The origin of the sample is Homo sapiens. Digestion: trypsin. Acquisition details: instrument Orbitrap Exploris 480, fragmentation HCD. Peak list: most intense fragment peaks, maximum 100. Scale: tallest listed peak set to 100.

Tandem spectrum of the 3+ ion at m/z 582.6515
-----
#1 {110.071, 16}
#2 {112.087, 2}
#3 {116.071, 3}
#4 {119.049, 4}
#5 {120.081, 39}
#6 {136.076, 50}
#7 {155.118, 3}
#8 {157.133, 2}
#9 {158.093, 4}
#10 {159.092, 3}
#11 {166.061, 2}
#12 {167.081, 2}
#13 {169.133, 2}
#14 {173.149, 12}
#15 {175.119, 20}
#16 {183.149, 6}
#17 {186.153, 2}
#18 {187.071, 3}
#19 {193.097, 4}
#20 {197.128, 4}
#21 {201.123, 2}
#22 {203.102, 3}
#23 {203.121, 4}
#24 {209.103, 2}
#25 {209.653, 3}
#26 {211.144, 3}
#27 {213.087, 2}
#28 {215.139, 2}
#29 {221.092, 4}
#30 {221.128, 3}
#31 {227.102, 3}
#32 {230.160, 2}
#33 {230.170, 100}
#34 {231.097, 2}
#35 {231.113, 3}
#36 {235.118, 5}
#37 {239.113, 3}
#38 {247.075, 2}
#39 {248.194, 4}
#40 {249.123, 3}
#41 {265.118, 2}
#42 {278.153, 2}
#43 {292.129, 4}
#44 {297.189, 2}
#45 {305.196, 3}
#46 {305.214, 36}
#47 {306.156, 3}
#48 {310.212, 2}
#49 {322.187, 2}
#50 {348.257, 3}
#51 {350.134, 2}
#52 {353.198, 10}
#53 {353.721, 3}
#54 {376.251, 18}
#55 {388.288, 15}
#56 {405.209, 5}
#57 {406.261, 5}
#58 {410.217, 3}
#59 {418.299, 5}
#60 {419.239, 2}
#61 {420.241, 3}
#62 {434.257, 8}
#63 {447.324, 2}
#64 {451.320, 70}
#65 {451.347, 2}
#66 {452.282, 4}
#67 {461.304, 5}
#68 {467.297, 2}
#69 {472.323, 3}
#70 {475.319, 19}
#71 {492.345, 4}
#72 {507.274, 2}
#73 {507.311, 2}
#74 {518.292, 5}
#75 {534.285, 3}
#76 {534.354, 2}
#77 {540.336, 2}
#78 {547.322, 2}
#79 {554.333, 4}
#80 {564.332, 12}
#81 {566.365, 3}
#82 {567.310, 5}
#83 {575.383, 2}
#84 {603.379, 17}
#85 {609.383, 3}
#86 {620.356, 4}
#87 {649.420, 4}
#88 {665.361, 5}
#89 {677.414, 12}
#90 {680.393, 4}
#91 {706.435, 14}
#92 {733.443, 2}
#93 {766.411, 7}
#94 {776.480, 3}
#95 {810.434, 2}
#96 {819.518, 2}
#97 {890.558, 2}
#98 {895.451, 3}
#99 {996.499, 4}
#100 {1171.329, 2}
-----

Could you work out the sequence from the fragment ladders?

The neutral mass is 1744.933 Da for the 3+ precursor at m/z 582.6515.

y ladder as read from the C-terminus, with water plus a proton (19.018) as the base:
y1 175.119: +156.101 = R
y3 405.209: +230.090 = a gap that fits E + T, or M + V (order open)
y4 518.292: +113.083 = L/I
y5 665.361: +147.069 = F
y6 766.411: +101.050 = T
y7 895.451: +129.040 = E
y8 996.499: +101.048 = T
From the last y ion to the whole peptide (MH+): 749.44 = residues left unassigned

Beginning at a proton (1.007), read the b ions from the N-terminus:
b1 376.251: +375.244 = A with the terminal +304.21
b2 475.319: +99.068 = V
b3 603.379: +128.060 = Q

Given the precursor mass, the b ion at 603.379 and the y ion at 996.499 break bonds that are 147.07 apart: F

These singly charged ions give only part of the sequence: (tmtpro)-AVQFTETFL[230.090]R. L = Leu or Ile.

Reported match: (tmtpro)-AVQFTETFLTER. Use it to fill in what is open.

The gap of 230.090 is TE, calculated 230.090.
The whole peptide comes to 1744.932 Da, against 1744.933 measured.

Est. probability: 99%
Fragment annotation:
y1+	175.119
y3+	405.209
y4+	518.292
y5+	665.361
y6+	766.411
y7+	895.451
y8+	996.499
b1+	376.251
b2+	475.319
b3+	603.379
y1-NH3+	158.093
a1+	348.257
a2+	447.324
a3+	575.383
imm R-NH3	112.087
imm F	120.081
cleaved tag	305.214